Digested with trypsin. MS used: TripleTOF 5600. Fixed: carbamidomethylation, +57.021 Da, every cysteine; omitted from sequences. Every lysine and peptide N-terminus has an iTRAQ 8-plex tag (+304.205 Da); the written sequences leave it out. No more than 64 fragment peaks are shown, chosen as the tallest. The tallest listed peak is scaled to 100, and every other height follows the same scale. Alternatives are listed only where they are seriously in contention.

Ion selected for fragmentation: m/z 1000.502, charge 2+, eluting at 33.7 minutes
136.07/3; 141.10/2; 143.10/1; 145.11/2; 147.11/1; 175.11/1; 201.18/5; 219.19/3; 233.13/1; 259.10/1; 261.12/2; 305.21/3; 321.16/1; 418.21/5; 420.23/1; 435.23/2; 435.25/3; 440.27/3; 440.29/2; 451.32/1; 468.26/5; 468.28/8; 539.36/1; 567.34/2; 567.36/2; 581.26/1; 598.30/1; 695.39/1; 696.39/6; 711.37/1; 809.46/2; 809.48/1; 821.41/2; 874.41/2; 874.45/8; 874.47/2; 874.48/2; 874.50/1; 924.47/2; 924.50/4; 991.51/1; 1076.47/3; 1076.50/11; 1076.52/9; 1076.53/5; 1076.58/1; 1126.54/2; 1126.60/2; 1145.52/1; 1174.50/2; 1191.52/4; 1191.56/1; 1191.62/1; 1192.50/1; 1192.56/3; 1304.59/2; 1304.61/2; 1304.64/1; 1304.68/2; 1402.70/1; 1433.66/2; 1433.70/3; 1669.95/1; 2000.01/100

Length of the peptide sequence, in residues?
Residue count: 13.

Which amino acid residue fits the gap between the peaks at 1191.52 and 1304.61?
The two peaks differ by 113.09; this matches leucine or isoleucine (L/I), residue mass 113.08.

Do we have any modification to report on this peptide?
Yes, the peptide has deamidation on N5.

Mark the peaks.
598.30  y4
711.37  y5 +I
874.45  y6 +Y
1076.50  y8 +SD
1191.52  y9 +N[+0.9840]
1304.61  y10 +L
1433.66  y11 +E
468.28  b1 +Y
567.34  b2 +V
696.39  b3 +E
809.48  b4 +L
924.50  b5 +N[+0.9840]
1126.54  b7 +SD
1402.70  b9 +YI
321.16  y2-NH3
418.21  y3-NH3
581.26  y4-NH3
1174.50  y9-NH3
991.51  p-H2O²⁺
136.07  immonium Y

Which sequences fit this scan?
YVELN[+0.9840]SDYIYPYR
Chance of being right: 99%
Other contenders: n/a

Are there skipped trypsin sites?
Missed sites: 0.

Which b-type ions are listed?
b1, b2, b3, b4, b5, b7 and b9.

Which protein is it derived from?
Pyrophosphate--fructose 6-phosphate 1-phosphotransferase subunit beta (PFP-BETA, A0A444ZCU5), residues 140 to 152.

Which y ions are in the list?
y4, y5, y6, y8, y9, y10 and y11.